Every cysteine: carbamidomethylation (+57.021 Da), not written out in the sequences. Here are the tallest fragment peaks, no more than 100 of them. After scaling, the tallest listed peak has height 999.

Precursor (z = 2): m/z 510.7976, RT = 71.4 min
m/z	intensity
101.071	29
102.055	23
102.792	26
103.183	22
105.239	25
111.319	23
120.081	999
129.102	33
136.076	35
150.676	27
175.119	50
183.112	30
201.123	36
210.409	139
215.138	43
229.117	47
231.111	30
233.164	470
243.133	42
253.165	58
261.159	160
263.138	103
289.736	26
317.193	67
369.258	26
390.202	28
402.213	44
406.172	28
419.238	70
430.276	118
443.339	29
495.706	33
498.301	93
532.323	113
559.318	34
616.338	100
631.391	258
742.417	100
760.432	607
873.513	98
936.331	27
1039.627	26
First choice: FLEVLRPF
How sure: 99%
Chemical formula: C51H77N11O11
Share of listed intensity explained: 77%
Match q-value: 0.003
Protein: Protein transport protein Sec61 subunit alpha (LOC116288473, A0A6P8H711)
Protein positions: 5-12
Neutral mass: 1019.581 Da
Peptide ends: one end was not made by the enzyme
Fragment assignments: E immonium = 102.055, F immonium = 120.081, int EV-28 = 201.123, int LE-28 = 215.138, int EV = 229.117, a2 = 233.164, int LE = 243.133, b2 = 261.159, y2 = 263.138, int VLR = 369.258, b3 = 390.202, y3-17 = 402.213, y3 = 419.238, int EVLR = 498.301, y4 = 532.323, y5 = 631.391, y6-18 = 742.417, y6 = 760.432, y7 = 873.513

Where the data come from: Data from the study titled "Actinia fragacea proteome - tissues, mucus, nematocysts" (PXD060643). The sample derives from Actinia fragacea. Experimental condition: material: nematocysts; extract: SDT buffer protein extract, trypsin digest. Proteins were digested with trypsin. Which instrument? Q Exactive HF.